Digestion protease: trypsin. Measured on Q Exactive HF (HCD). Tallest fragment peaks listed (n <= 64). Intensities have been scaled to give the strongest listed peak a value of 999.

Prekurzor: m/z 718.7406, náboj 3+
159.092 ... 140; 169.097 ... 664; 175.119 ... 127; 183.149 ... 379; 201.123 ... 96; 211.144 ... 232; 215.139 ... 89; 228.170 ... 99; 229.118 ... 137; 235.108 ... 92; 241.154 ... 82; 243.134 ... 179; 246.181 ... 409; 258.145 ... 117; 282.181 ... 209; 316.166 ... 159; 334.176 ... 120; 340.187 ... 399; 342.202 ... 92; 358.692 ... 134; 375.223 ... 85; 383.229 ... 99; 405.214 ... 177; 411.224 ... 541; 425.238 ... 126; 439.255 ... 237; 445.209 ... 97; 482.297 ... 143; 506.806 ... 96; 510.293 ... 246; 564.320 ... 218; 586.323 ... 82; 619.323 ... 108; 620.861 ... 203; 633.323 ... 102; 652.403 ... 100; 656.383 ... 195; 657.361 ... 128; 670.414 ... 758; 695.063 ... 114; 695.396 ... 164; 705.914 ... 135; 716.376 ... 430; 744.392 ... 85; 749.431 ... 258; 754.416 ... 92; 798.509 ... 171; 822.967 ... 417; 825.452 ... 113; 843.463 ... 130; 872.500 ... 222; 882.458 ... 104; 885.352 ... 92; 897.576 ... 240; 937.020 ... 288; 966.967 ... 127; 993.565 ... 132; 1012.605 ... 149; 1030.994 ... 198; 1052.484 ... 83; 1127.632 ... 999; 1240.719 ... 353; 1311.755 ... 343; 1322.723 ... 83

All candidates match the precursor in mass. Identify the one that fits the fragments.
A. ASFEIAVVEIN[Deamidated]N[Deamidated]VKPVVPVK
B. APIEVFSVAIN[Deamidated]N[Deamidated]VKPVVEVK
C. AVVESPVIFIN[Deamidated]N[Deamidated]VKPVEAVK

APIEVFSVAIN[Deamidated]N[Deamidated]VKPVVEVK, labeled B.

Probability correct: 99%
Fragment ions:
ion	m/z
b(2)	169.097
int(PI-CO)	183.149
int(EV-CO)	201.123
int(PI)	211.144
int(IE-CO)	215.139
y(2)-H2O	228.170
int(EV)	229.118
int(FS)	235.108
int(IE)	243.134
y(2)	246.181
int(SVA)	258.145
b(3)	282.181
int(VFS-H2O)	316.166
int(VFS)	334.176
int(PIE)	340.187
int(IEV)	342.202
y(3)	375.223
a(4)	383.229
int(FSVA)	405.214
b(4)	411.224
int(PVVE)	425.238
int(PIEV)	439.255
a(5)	482.297
y(9)(2+)	506.806
b(5)	510.293
y(10)(2+)	564.320
int(PIEVF)	586.323
y(11)(2+)	620.861
y(6)-H2O	652.403
y(12)(2+)	656.383
b(6)	657.361
y(6)	670.414
y(19)(3+)	695.063
y(19)(3+)+i	695.396
y(13)(2+)	705.914
b(7)	744.392
y(14)(2+)	749.431
y(7)	798.509
y(15)(2+)	822.967
b(8)-H2O	825.452
b(8)	843.463
y(16)(2+)	872.500
y(8)	897.576
y(17)(2+)	937.020
y(18)(2+)	993.565
y(9)	1012.605
y(10)	1127.632
y(11)	1240.719
y(12)	1311.755